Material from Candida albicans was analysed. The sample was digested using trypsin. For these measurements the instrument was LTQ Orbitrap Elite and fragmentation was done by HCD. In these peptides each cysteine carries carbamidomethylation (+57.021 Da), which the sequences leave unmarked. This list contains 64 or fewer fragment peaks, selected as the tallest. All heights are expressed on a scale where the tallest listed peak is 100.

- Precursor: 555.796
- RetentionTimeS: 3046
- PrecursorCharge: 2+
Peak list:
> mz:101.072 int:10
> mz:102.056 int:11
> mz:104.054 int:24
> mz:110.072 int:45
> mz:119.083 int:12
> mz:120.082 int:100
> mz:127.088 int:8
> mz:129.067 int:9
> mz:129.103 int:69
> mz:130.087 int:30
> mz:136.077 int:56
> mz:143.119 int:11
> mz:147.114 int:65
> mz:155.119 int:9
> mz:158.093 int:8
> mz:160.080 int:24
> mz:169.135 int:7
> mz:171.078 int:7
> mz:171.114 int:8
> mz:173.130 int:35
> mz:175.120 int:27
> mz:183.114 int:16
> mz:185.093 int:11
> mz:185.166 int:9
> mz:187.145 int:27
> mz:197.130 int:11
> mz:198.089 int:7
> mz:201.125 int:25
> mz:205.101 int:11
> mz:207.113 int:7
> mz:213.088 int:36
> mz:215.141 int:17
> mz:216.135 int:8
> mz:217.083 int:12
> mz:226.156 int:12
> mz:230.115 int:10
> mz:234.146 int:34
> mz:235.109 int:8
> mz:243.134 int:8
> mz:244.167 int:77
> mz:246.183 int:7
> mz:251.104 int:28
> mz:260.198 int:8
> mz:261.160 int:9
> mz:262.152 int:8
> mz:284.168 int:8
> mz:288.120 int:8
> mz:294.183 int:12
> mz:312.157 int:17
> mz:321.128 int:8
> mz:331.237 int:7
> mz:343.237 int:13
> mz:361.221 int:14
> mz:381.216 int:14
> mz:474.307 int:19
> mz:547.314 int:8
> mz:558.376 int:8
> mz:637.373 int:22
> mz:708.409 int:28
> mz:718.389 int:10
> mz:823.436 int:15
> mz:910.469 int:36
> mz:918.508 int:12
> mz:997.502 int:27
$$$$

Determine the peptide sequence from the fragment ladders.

The neutral mass of the precursor (m/z 555.796, 2+) is 1109.577 Da.

The y series is read from the C-terminus and starts from water plus a proton (19.018):
y1 175.120: +156.102 = R
y2 262.152: +87.032 = S
y3 361.221: +99.069 = V
y4 474.307: +113.086 = L/I
y5 637.373: +163.066 = Y
y6 708.409: +71.036 = A
y7 823.436: +115.027 = D
y8 910.469: +87.033 = S
y9 997.502: +87.033 = S
Beyond the last y ion, up to the whole peptide (MH+): 113.08 = L/I

The matched sequence, LSSDAYIVSR, has a theoretical mass of 1109.572 Da. The steps do not tell L from I, so the letters chosen there are not shown by the ladders.

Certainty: very strong
Matched peaks: 136.077 (immonium Y), 910.469 (y8), 173.130 (a2), 708.409 (y6), 997.502 (y9), 175.120 (y1), 201.125 (b2), 637.373 (y5), 474.307 (y4), 183.114 (b2-H2O), 823.436 (y7), 361.221 (y3), 158.093 (y1-NH3), 262.152 (y2)